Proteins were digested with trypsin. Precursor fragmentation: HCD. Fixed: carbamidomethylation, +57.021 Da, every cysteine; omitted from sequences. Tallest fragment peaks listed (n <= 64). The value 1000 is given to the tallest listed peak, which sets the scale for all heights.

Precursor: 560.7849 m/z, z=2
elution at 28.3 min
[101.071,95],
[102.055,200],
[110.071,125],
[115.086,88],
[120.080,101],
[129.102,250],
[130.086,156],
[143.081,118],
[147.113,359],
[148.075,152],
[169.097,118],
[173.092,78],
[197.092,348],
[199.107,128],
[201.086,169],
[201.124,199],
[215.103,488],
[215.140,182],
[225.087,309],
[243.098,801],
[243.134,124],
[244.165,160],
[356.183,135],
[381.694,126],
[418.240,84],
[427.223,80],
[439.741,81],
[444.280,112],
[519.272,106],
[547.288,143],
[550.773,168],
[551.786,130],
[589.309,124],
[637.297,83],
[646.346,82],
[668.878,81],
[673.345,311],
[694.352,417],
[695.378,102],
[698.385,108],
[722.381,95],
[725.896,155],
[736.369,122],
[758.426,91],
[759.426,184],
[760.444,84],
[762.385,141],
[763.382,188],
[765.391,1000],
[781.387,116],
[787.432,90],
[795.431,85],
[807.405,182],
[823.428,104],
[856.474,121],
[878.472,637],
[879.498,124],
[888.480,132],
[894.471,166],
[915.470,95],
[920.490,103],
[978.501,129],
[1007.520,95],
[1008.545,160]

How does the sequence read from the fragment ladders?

The precursor has m/z 560.7849 and charge 2+, which gives a neutral mass of 1119.555 Da.

Starting from water plus a proton (19.018), the y series reads from the C-terminus:
y1 147.113: +128.095 = K
y3 418.240: +271.127 = possibly D + R (order not shown)
y4 547.288: +129.048 = E
y5 694.352: +147.064 = F
y6 765.391: +71.039 = A
y7 878.472: +113.081 = L/I
y8 1007.520: +129.048 = E
Subtracting the last y ion from MH+: 113.04 = A with the terminal +42.01

b series, read from the N-terminus, beginning at a proton (1.007):
b2 243.098: +242.091 = possibly N + Q (order not shown)
b3 356.183: +113.085 = L/I
b4 427.223: +71.040 = A

That gives (ac)-AELAFE<gap 271.127>K; these steps do not settle the rest. Any L could be I.

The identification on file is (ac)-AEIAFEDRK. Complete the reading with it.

DR accounts for the 271.127 gap (calc. 271.128).
Calculated mass 1119.556 Da; observed 1119.555 Da.

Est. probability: 99%
Annotation: 102.055 E immonium, 120.080 F immonium, 129.102 y1-18, 130.086 y1-17, 147.113 y1, 215.103 a2, 215.140 internal EI-28, 225.087 b2-18, 243.098 b2, 243.134 internal EI, 356.183 b3, 418.240 y3, 427.223 b4, 439.741 y7^2, 547.288 y4, 551.786 parent-18^2, 694.352 y5, 765.391 y6, 878.472 y7, 1007.520 y8